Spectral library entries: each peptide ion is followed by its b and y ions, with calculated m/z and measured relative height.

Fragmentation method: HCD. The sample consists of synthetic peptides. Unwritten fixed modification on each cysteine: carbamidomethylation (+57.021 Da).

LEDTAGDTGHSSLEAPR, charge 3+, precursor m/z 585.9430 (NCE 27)
757.348, 100% <y15++>
821.869, 28% <y16++>
243.134, 27% <b2>
613.792, 26% <y12++>
649.310, 25% <y13++>
699.834, 22% <y14++>
527.767, 9% <y10++>
759.400, 8% <y7>
358.161, 7% <b3>
585.281, 6% <y11++>
343.209, 5% <y3>
272.172, 3% <y2>
459.209, 3% <b4>
672.367, 3% <y6>
953.480, 3% <y9>
448.733, 2% <y8++>
472.251, 2% <y4>
477.244, 2% <y9++>
896.458, 2% <y8>
1054.528, 2% <y10>
175.119, 1% <y1>
530.246, 1% <b5>
1171.486, 1% <b12>
1226.576, 1% <y12>

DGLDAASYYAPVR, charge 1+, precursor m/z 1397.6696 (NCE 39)
997.510, 100% <y9>
175.119, 83% <y1>
371.240, 45% <y3>
1282.643, 45% <y12>
401.167, 41% <b4>
286.140, 38% <b3>
472.204, 31% <b5>
442.277, 29% <y4>
543.241, 20% <b6>
605.341, 15% <y5>
630.273, 14% <b7>
768.404, 9% <y6>
855.436, 8% <y7>
173.056, 5% <b2>
274.187, 5% <y2>
926.473, 5% <y8>
1112.537, 3% <y10>
793.336, 2% <b8>
956.400, 1% <b9>

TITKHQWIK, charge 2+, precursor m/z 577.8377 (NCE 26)
940.536, 100% <y7>
470.772, 86% <y7++>
711.394, 64% <y5>
215.139, 36% <b2>
147.113, 29% <y1>
1008.562, 29% <b8>
504.785, 21% <b8++>
839.489, 21% <y6>
260.197, 14% <y2>
446.276, 14% <y3>
448.243, 14% <b7++>
527.314, 14% <y8++>
574.335, 14% <y4>
709.399, 14% <b6>
895.478, 14% <b7>
316.187, 7% <b3>

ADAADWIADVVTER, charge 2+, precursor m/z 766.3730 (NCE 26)
789.410, 100% <y7>
902.494, 67% <y8>
1088.573, 35% <y9>
258.108, 31% <b3>
1203.600, 28% <y10>
718.373, 27% <y6>
630.252, 25% <b6>
444.173, 24% <b5>
743.336, 21% <b7>
405.209, 19% <y3>
504.278, 17% <y4>
329.146, 13% <b4>
175.119, 8% <y1>
603.346, 8% <y5>
187.071, 7% <b2>
1274.638, 7% <y11>
814.373, 5% <b8>
1028.468, 4% <b10>
304.162, 3% <y2>
929.400, 2% <b9>
1127.537, 2% <b11>
1345.675, 2% <y12>

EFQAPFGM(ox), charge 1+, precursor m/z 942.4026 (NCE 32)
467.196, 100% <y4>
223.075, 25% <y2>
538.233, 19% <y5>
370.143, 18% <y3>
405.177, 11% <b3>
166.053, 6% <y1>
476.214, 5% <b4>
277.118, 2% <b2>

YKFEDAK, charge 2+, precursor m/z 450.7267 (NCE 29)
609.288, 100% <y5>
218.150, 27% <y2>
737.383, 21% <y6>
369.195, 19% <y6++>
333.177, 17% <y3>
147.113, 15% <y1>
292.166, 15% <b2>
462.219, 10% <y4>
683.304, 6% <b5>
439.234, 4% <b3>
754.341, 2% <b6>
568.277, 1% <b4>

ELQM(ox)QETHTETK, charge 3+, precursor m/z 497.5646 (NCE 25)
560.751, 100% <y9++>
624.780, 41% <y10++>
487.233, 30% <y8++>
248.160, 27% <y2>
423.204, 16% <y7++>
358.682, 15% <y6++>
243.134, 7% <b2>
716.357, 7% <y6>
615.310, 5% <y5>
147.113, 4% <y1>
308.158, 4% <y5++>
681.322, 4% <y11++>
845.400, 4% <y7>
973.458, 3% <y8>
371.193, 2% <b3>
377.203, 2% <y3>
478.251, 2% <y4>